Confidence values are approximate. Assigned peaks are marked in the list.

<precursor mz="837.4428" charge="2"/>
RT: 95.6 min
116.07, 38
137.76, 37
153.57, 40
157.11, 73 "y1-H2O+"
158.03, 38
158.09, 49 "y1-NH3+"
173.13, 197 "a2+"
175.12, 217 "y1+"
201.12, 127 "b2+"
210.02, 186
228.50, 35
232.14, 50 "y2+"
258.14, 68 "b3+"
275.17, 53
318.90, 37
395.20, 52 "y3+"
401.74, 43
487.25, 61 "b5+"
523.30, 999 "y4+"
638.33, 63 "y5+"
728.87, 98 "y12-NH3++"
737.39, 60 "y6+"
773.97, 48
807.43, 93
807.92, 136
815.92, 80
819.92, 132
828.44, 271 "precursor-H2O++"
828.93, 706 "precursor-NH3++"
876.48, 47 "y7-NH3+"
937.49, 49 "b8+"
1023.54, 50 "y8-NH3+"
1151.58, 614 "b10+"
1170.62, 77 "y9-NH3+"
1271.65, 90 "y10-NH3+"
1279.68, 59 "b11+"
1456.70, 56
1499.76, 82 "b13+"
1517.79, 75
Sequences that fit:
* SLGQTFFRVDKYGR | 0.99
Theoretical neutral mass: 1672.8685 Da; Error: +1.5 ppm; Share of listed intensity explained: 79%; Backbone bonds with an ion: 9 of 13; Observed mass: 1672.871 Da; Order not shown by the fragments: S1-L2, Q4-T5, F6-R8

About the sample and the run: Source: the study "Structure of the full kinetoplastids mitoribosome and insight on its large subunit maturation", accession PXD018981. Species in the dataset: Leishmania tarentolae and Trypanosoma cruzi cruzi. Protease for the digest: trypsin. Data acquired on Q Exactive.